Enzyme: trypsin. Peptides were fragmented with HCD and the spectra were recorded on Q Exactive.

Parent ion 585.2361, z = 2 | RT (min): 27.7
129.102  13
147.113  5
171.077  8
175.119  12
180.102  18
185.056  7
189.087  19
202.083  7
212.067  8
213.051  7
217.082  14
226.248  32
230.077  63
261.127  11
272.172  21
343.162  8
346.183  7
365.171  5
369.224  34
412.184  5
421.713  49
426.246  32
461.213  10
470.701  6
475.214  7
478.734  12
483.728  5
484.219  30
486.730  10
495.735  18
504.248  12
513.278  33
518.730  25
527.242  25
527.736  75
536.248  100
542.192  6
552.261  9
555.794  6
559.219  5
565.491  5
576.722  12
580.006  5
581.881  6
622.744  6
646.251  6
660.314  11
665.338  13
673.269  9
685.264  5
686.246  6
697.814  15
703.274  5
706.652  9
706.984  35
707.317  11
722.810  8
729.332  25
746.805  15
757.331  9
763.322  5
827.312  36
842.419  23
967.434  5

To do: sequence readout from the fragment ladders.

The neutral mass of the precursor (m/z 585.2361, 2+) is 1168.458 Da.

y series, read from the C-terminus, beginning at water plus a proton (19.018):
y1 175.119: +156.101 = R
y2 272.172: +97.053 = P
y3 369.224: +97.052 = P
y4 426.246: +57.022 = G
y5 513.278: +87.032 = S
y6 660.314: +147.036 = M(+15.99)
y7 827.312: +166.998 = S(+79.97)
Mass difference, last y ion to MH+: 342.15 = an unassigned stretch

We read the b series from the N-terminus, starting from a proton (1.007):
b2 230.077: +229.070 = a mass that would fit D + N
b3 343.162: +113.085 = L/I

Reading, N- to C-terminus: <229.070>LS(+79.97)M(+15.99)SGPPR (unresolved stretches are given as masses). Any L could be I.

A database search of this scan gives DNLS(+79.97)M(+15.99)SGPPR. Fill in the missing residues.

229.070 = DN (calculated 229.070)
Calculated mass 1168.458 Da; observed 1168.458 Da.

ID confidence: 99%
Annotation:
m/z 536.25: precursor-H3PO4(2+)
m/z 230.08: b2
m/z 421.71: y8-H3PO4(2+)
m/z 827.31: y7
m/z 369.22: y3
m/z 513.28: y5
m/z 426.25: y4
m/z 729.33: y7-H3PO4
m/z 842.42: y8-H3PO4
m/z 272.17: y2
m/z 175.12: y1
m/z 576.72: precursor-NH3(2+)
m/z 478.73: y9-H3PO4(2+)
m/z 660.31: y6
m/z 343.16: b3
m/z 212.07: b2-H2O
m/z 202.08: a2
m/z 213.05: b2-NH3
m/z 646.25: b6-H3PO4
m/z 470.70: y8(2+)
m/z 365.17: y7-H3PO4(2+)
m/z 559.22: b5-H3PO4
m/z 703.27: b7-H3PO4
m/z 412.18: b4-H3PO4